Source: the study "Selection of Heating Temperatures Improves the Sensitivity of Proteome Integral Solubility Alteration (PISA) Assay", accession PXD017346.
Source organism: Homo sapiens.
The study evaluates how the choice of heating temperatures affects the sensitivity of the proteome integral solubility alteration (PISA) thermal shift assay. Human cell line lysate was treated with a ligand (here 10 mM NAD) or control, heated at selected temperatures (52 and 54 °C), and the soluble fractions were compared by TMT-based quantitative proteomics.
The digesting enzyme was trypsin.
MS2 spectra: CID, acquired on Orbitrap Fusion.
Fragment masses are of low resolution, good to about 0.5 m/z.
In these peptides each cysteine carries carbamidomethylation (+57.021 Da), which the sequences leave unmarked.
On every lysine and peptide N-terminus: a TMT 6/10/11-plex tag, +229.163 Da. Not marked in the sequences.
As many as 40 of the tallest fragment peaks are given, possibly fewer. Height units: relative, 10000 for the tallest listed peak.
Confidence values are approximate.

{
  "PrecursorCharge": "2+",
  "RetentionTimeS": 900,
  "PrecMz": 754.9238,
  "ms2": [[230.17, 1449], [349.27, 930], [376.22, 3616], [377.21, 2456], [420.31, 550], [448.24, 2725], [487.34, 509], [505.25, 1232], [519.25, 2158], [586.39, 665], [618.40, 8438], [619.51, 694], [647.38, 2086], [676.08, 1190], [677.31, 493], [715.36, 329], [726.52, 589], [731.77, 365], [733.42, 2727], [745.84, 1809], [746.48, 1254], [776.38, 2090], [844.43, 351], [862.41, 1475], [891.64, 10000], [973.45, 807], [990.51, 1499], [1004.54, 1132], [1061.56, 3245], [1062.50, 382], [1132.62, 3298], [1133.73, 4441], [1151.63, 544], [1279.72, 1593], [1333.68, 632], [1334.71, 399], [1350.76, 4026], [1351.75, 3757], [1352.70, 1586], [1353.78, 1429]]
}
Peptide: FAAQEDLEK
ID confidence: 99%
Alternative assignments: nothing close
Modified residues: only the fixed ones; Theoretical neutral mass: 1507.8288 Da; Cleavages seen: 8 of 8; Observed mass: 1507.833 Da; Cleavage: one end was not made by the enzyme
Assignments: a1 349.27 | y1 376.22 | b1 377.21 | a2 420.31 | b2 448.24 | y2-H2O 487.34 | y2 505.25 | b3 519.25 | y3 618.40 | y3 13C 619.51 | b4 647.38 | y4-H2O 715.36 | y4 733.42 | precursor-H2O^2+ 745.84 | b5 776.38 | y5-H2O 844.43 | y5 862.41 | y6-NH3 973.45 | y6 990.51 | b7 1004.54 | y7 1061.56 | y7 13C 1062.50 | y8 1132.62 | b8 1133.73